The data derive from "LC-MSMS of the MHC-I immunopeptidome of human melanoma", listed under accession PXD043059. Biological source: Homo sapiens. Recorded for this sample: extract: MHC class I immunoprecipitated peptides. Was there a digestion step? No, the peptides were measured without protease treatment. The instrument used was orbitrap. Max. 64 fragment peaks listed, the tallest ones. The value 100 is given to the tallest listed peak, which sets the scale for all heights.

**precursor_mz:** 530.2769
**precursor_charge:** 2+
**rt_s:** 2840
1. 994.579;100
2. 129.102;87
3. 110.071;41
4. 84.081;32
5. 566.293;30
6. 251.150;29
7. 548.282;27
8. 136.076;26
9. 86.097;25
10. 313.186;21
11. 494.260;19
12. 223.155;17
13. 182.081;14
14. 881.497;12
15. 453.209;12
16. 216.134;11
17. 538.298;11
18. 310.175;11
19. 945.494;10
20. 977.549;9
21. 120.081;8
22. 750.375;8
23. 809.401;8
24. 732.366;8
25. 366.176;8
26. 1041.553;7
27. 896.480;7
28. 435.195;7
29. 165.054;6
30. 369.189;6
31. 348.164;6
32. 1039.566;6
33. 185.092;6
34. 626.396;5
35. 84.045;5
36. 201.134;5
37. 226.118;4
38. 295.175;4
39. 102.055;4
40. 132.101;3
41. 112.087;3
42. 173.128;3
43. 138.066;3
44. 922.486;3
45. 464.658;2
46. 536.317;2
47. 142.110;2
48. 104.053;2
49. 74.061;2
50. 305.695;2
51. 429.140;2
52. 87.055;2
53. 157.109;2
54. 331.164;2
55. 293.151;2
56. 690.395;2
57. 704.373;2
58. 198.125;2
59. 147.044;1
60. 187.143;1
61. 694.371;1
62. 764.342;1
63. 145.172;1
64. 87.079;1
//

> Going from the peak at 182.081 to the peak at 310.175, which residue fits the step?
Between the peaks lies a gap of 128.094, matching lysine (K), for which the residue mass is 128.095.

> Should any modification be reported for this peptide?
None.

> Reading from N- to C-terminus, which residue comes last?
Tyrosine, symbol Y.

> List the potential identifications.
HLDSLPSKY 0.99

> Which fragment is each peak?
110.071: immonium H
84.081: immonium K-NH3
566.293: b5
251.150: b2
548.282: b5-H2O
136.076: immonium Y
86.097: immonium L/I
313.186: PSK internal
494.260: y4
223.155: a2
182.081: y1
453.209: b4
216.134: SK internal
538.298: a5
310.175: y2
750.375: b7
809.401: y7
732.366: b7-H2O
366.176: b3
435.195: b4-H2O
348.164: b3-H2O
185.092: PS internal
295.175: PSK-H2O internal
922.486: y8
293.151: y2-NH3
198.125: SK-H2O internal
694.371: y6

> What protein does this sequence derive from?
Zinc finger CW-type PWWP domain protein 1 (ZCWPW1, Q9H0M4), residues 350 to 358.